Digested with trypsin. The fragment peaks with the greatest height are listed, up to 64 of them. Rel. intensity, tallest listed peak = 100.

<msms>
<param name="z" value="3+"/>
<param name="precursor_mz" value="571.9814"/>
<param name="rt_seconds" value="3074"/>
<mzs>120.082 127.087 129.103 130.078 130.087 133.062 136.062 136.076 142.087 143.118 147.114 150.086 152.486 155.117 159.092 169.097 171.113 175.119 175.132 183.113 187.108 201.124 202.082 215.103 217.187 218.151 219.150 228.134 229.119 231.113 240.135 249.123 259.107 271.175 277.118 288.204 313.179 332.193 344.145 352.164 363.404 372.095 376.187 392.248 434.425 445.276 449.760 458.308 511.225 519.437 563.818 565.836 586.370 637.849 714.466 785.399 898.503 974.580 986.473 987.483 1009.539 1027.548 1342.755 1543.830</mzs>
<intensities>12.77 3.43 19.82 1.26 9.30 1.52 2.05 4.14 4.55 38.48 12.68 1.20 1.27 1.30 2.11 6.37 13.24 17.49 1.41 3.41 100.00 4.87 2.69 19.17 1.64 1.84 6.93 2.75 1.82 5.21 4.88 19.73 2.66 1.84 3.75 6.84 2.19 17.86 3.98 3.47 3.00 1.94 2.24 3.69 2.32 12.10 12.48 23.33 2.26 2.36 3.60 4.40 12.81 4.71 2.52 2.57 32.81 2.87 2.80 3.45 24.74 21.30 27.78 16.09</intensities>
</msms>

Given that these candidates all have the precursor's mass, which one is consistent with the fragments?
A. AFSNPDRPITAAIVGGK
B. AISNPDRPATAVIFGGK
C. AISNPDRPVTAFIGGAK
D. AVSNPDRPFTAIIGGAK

AVSNPDRPFTAIIGGAK (D). How many b and y ions match? 1 for A, 1 for B, 4 for C and 9 for D.

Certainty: very strong
Explained peaks:
mz,ion
147.114,y1
218.151,y2
332.193,y4
445.276,y5
974.580,y10
565.836,y11²⁺
1342.755,y13
1543.830,y15
171.113,b2
129.103,y1-H2O
130.087,y1-NH3
201.124,y2-NH3
271.175,y6-NH3²⁺
240.135,b3-H2O
143.118,a2
228.134,int. IGG
120.082,F immonium